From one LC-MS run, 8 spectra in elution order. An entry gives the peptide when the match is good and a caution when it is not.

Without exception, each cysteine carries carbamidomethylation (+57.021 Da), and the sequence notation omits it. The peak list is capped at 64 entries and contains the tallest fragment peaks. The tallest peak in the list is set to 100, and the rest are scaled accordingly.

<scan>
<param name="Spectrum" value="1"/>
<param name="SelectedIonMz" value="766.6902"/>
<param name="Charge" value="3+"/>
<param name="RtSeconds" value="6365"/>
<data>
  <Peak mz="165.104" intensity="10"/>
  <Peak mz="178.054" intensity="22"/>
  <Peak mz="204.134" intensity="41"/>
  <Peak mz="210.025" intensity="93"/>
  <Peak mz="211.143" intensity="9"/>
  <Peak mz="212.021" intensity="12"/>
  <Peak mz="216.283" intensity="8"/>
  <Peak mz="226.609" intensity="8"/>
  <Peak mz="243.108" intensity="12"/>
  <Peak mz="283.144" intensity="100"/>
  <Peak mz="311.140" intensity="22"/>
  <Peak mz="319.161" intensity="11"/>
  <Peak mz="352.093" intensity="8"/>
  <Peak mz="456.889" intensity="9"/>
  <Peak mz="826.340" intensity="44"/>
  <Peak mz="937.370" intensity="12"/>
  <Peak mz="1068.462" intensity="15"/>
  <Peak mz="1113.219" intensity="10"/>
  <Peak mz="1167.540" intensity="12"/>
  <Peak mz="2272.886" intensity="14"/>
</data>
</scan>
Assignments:
y2	204.134
internal-QN	243.108
a2	283.144
b2	311.140
y3	319.161
y7	826.340
y8-H2O	937.370
y9	1068.462
y10	1167.540
Likeliest peptide: YFQNEPTLHVIEPCSYDGK isolated at M+1
Match confidence: good
Protein: Ribosomal protein S8 (LtaPh_1808100, A0A640KDX6)

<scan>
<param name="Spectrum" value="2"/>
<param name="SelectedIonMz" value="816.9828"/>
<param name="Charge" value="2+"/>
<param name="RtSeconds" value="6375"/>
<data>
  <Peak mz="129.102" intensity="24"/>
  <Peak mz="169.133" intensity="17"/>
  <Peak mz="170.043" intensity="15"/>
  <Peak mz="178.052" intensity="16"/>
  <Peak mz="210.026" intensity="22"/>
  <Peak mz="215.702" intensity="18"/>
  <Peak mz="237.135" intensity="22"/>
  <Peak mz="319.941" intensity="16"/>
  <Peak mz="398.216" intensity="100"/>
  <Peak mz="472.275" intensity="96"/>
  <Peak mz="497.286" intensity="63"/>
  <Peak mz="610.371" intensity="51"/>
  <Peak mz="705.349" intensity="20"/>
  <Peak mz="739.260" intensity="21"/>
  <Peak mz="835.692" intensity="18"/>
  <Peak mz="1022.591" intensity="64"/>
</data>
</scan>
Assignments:
y1-H2O	129.102
internal-HV	237.135
b3	398.216
y4	472.275
b4	497.286
b5	610.371
y10	1022.591
Likeliest peptide: LFHVIPGTPVVPVEK isolated at M+1
Match confidence: good
Protein: Uncharacterized protein (LtaPh_1311000, A0A640KBD2)

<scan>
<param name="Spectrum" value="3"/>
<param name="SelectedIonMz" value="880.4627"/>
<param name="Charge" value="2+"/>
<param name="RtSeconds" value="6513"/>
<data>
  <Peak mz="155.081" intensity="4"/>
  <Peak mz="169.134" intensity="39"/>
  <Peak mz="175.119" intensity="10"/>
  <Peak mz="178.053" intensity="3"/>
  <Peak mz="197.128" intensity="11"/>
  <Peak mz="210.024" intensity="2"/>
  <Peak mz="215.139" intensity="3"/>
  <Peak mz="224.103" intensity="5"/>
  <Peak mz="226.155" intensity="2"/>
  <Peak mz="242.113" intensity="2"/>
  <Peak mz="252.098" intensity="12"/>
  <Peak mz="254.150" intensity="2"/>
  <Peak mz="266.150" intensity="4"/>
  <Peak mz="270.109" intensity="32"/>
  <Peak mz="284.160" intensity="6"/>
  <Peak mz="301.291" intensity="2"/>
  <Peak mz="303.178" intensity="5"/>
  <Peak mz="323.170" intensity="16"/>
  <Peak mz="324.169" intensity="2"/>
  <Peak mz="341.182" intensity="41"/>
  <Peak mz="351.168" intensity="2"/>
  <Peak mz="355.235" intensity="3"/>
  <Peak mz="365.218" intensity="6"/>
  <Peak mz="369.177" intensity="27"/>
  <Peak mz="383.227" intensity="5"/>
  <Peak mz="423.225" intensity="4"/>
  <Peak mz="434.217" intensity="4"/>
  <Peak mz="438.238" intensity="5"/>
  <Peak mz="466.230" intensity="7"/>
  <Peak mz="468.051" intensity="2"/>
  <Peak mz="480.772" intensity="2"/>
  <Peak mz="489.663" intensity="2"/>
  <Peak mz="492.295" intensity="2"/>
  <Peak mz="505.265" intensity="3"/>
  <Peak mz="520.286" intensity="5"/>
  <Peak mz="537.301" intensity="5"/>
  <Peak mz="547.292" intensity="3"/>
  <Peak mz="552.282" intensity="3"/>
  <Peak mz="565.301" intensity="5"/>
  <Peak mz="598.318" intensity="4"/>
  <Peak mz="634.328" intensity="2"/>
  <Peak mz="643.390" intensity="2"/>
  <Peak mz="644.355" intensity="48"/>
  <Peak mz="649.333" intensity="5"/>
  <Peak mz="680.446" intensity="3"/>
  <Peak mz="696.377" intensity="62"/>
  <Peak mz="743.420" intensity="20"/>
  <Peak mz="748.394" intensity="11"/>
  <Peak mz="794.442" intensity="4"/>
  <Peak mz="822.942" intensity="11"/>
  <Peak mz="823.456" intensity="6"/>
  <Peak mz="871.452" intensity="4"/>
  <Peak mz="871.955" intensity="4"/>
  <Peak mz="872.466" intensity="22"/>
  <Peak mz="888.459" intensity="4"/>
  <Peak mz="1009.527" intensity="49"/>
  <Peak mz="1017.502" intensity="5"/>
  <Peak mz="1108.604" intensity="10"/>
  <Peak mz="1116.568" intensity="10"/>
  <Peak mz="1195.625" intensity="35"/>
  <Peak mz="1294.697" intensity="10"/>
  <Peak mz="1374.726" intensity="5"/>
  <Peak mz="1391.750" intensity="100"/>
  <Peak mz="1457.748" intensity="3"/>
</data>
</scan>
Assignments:
internal-GP	155.081
internal-PV-CO	169.134
y1	175.119
internal-PV	197.128
a3	242.113
b3-H2O	252.098
internal-GPV	254.150
internal-PVS-H2O	266.150
b3	270.109
internal-PVS	284.160
y2	303.178
internal-SVH	324.169
a4	341.182
b4-H2O	351.168
b4	369.177
internal-VPVS	383.227
y3	434.217
a5	438.238
b5	466.230
y8++	505.265
internal-PVSVH	520.286
a6	537.301
b6	565.301
y10++	598.318
y5	644.355
internal-PVSVHE	649.333
y12++	696.377
y6	743.420
y14++	794.442
y15++	822.942
p-H2O++	871.452
p-NH3++	871.955
y7	872.466
b9	888.459
y8	1009.527
b10	1017.502
y9	1108.604
b11	1116.568
y10	1195.625
y11	1294.697
y12-NH3	1374.726
y12	1391.750
b14	1457.748
Likeliest peptide: N[+0.9840]GPVPVSVHEVPLMQR
Match confidence: firm
Protein: Uncharacterized protein (LtaPh_1507700, A0A640KDV4)

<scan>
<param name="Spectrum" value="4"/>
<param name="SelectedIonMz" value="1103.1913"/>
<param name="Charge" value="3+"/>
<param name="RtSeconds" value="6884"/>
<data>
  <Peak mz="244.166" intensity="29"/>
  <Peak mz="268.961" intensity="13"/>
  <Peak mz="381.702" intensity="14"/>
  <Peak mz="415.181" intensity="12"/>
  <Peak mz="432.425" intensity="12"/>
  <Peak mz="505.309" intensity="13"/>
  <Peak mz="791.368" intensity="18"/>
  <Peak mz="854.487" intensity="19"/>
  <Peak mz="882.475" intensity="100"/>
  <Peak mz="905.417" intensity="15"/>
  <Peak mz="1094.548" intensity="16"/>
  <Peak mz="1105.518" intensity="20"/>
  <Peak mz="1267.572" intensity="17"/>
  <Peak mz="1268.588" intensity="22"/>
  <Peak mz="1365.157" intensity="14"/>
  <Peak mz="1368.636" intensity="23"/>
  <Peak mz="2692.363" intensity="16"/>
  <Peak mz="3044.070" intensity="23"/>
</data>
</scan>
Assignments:
y2	244.166
y7	791.368
b9	882.475
y8	905.417
b11	1094.548
y11	1267.572
y12	1368.636
Likeliest peptide: NLRGGEAALPDTETQAWQTYAQNTTSEEPK isolated at M+1
Match confidence: tentative

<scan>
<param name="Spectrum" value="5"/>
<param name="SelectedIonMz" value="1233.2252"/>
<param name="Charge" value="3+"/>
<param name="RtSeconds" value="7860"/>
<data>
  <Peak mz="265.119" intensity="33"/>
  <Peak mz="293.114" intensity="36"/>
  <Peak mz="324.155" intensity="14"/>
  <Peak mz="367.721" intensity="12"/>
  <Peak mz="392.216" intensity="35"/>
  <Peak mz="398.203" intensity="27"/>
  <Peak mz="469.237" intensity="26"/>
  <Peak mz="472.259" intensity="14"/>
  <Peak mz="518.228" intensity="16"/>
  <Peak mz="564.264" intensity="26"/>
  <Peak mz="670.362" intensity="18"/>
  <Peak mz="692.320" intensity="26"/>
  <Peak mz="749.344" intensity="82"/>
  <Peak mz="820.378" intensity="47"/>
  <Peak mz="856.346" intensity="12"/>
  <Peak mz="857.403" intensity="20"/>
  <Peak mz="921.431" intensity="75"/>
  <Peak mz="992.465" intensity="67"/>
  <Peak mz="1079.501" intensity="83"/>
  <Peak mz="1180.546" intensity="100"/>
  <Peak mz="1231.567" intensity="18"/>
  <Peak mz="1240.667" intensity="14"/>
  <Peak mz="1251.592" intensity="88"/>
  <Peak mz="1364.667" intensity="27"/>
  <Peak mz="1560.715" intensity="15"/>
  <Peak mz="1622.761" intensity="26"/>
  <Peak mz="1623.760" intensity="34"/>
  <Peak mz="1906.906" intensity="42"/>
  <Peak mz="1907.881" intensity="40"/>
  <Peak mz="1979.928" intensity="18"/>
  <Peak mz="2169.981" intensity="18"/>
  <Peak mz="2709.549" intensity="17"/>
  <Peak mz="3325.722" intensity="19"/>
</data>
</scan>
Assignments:
a2	265.119
b2	293.114
internal-PPE	324.155
y4	392.216
b5	518.228
y6	564.264
y8	692.320
y9	749.344
y10	820.378
b8	857.403
y11	921.431
y12	992.465
y13	1079.501
y14	1180.546
y15	1251.592
y16	1364.667
y18	1622.761
y18 isotope	1623.760
Likeliest peptide: YEAGPPELQDKSEDGWDGVEELATSATAGGAGDSSAK isolated at M+2
Match confidence: good
Protein: Ribosomal protein L9 domain-containing protein (LtaPh_0802300, A0A640K9C0)

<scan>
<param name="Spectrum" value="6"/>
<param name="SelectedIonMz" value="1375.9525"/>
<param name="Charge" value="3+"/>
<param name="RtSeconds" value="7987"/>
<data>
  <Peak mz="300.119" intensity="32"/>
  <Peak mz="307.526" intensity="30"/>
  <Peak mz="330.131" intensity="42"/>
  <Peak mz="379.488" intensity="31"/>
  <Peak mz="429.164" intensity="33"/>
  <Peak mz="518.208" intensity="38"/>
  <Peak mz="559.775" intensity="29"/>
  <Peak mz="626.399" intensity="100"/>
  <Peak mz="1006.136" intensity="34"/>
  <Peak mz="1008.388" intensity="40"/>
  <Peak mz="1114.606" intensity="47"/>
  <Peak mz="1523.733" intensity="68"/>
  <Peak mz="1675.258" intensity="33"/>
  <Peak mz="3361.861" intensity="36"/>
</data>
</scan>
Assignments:
b3-H2O	300.119
internal-EEA	330.131
b4-H2O	429.164
b5	518.208
y5	626.399
b10	1008.388
y9	1114.606
y26++	1523.733
Likeliest peptide: STEEATSACAAPDVLAAIHDCIDQ[+0.9840]ACHDACKEPLQLR isolated at M+1
Match confidence: tentative

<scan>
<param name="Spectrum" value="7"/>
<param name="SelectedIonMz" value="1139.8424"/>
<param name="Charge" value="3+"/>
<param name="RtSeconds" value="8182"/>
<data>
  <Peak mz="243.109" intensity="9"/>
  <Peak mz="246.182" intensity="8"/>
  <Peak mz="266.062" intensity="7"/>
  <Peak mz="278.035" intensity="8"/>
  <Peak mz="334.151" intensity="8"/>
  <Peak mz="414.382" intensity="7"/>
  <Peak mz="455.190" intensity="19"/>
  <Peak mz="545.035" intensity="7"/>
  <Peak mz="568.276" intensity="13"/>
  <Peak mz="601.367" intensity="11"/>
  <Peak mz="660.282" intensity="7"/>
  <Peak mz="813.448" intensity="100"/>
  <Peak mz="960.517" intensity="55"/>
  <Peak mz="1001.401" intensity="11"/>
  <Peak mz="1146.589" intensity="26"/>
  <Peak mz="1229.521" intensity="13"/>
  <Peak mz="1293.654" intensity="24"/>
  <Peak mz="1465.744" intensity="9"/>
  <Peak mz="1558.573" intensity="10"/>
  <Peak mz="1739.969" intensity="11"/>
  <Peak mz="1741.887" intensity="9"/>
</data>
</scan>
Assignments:
internal-NQ	243.109
y2	246.182
internal-PDNQ	455.190
internal-PDNQI	568.276
y5	601.367
y7	813.448
y8	960.517
b8	1001.401
y9	1146.589
b10	1229.521
y10	1293.654
y12	1465.744
Likeliest peptide: AFTCKDYDDLGNQFDCTAFWFPDNQIVK isolated at M+2
Match confidence: good
Protein: Large ribosomal subunit protein uL3m (LtaPh_2900300, A0A640KS05)

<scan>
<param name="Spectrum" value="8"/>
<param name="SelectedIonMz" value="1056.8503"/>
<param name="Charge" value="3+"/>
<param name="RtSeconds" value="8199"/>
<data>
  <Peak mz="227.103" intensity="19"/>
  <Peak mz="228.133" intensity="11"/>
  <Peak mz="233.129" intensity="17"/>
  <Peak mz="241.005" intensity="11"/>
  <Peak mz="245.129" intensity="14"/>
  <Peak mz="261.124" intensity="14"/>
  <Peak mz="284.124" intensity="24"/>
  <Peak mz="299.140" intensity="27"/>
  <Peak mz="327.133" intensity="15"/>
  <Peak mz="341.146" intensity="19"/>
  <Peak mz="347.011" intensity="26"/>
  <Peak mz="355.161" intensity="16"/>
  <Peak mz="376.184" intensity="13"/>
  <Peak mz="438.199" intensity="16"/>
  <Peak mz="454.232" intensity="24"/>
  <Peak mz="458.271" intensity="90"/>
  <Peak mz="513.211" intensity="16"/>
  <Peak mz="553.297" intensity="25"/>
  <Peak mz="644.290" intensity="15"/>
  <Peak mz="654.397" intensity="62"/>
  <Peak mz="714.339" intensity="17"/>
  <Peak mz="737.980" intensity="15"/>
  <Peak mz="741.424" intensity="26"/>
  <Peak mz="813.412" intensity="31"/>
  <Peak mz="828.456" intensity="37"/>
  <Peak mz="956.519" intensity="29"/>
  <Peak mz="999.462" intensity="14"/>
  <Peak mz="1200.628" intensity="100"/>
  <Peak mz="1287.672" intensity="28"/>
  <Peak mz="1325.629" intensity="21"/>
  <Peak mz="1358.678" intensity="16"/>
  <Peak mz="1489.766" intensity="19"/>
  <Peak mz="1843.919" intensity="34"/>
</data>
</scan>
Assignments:
internal-PE	227.103
internal-NL	228.133
internal-PY-CO	233.129
internal-PF	245.129
internal-PY	261.124
internal-PEG	284.124
a2	299.140
b2	327.133
internal-PEN	341.146
internal-PEGA	355.161
internal-PENL	454.232
y4	458.271
b3	513.211
internal-PENLV	553.297
y6	654.397
y7	741.424
y8	828.456
y9	956.519
y11	1200.628
y12	1287.672
b10	1325.629
y14	1489.766
y18	1843.919
Likeliest peptide: YYWPYPENLVPEGATTSPFQSSPVPSVR
Match confidence: good
Protein: Uncharacterized protein (LtaPh_2409400, A0A640KIQ3)

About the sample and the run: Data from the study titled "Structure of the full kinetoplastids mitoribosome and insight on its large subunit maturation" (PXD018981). Organisms in this study: Leishmania tarentolae and Trypanosoma cruzi cruzi. Protein cleavage by trypsin. Measurements were performed with Q Exactive as the instrument.